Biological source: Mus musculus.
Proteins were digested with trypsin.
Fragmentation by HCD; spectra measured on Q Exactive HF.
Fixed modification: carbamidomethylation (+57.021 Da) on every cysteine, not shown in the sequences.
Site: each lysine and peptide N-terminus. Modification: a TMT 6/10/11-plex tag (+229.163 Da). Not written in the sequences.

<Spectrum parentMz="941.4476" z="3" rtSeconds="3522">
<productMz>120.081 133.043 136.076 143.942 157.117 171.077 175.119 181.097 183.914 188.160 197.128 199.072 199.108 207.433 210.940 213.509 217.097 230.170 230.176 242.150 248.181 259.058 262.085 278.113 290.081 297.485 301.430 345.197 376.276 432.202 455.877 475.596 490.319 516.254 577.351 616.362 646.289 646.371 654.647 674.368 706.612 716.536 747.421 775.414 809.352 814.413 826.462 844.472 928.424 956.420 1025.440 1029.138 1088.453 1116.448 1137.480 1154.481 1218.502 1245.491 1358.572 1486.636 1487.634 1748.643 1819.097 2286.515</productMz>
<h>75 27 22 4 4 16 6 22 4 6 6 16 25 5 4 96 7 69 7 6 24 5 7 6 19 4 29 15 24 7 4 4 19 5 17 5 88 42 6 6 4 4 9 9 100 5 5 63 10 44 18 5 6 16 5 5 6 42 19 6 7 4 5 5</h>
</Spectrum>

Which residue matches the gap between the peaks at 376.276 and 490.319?
Gap 114.043: asparagine (N), residue mass 114.043.

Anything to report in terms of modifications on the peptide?
Modified: yes (oxidation on M17).

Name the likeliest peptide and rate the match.
DEGDYFCELQVSGANPM(+15.99)SSNK
Chance of being right: 90%
Close rivals: n/a

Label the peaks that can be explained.
809.35 b5, 646.29 b4, 120.08 imm. F, 230.17 tag ion, 844.47 y6-CH4SO, 956.42 b6, 1245.49 b8, 646.37 y4-H2O, 133.04 imm. C(cam), 376.28 y1, 136.08 imm. Y, 290.08 int CE, 1358.57 b9, 490.32 y2, 577.35 y3, 1116.45 b7, 345.20 b1, 928.42 a6, 747.42 y5-CH4SO, 1487.63 b10 M+1, 262.09 int CE-CO, 242.15 int LQ, 1088.45 a7, 1486.64 b10

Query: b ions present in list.
b1, b4, b5, b6, b7, b8, b9 and b10.